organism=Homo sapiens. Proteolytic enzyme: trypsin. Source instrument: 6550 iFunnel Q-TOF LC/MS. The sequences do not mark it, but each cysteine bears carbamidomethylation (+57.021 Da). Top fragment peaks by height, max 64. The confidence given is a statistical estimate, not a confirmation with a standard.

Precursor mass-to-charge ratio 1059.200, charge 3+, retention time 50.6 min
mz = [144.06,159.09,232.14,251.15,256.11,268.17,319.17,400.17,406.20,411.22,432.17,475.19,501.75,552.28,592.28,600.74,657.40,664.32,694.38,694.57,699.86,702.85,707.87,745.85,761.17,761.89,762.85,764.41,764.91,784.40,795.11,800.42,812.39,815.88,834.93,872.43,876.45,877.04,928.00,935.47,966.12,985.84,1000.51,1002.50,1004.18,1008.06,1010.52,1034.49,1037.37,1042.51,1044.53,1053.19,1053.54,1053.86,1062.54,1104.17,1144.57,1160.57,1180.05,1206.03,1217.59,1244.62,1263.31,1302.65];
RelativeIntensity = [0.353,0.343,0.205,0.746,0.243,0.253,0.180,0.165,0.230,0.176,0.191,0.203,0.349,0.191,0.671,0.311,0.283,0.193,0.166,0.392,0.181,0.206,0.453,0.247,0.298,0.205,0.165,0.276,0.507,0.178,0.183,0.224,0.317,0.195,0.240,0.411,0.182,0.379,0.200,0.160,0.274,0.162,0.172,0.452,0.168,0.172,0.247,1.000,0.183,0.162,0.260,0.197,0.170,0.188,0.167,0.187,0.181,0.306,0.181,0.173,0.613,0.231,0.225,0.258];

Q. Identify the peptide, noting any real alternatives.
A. HLYDTLQYPIGLIASSWGGTPIEAWSSGR, probability 98%

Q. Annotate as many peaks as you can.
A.
159.09,immonium W
232.14,y2
251.15,b2
268.17,internal-PIG
319.17,y3
406.20,y4
411.22,internal-PIEA
501.75,y9(2+)
552.28,y10(2+)
592.28,y5
707.87,b12(2+)
745.85,y14(2+)
764.41,b13(2+)
764.91,b13(2+) iso1
815.88,y16-18(2+)
834.93,b15-17(2+)
872.43,y17-18(2+)
1002.50,y9
1034.49,b8
1053.19,parent-18(3+)
1062.54,y21-18(2+)
1144.57,y22-17(2+)
1160.57,y11
1217.59,y12
1244.62,b10

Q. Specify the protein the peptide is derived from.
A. Sialate O-acetylesterase (SIAE, Q9HAT2), residues 202 to 230.

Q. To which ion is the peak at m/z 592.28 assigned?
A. m/z 592.28, ion y5, the last 5 residues (WSSGR), charge 1+.

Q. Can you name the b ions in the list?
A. b2, b8, b10, b12 and b13.

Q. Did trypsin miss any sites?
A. None were missed.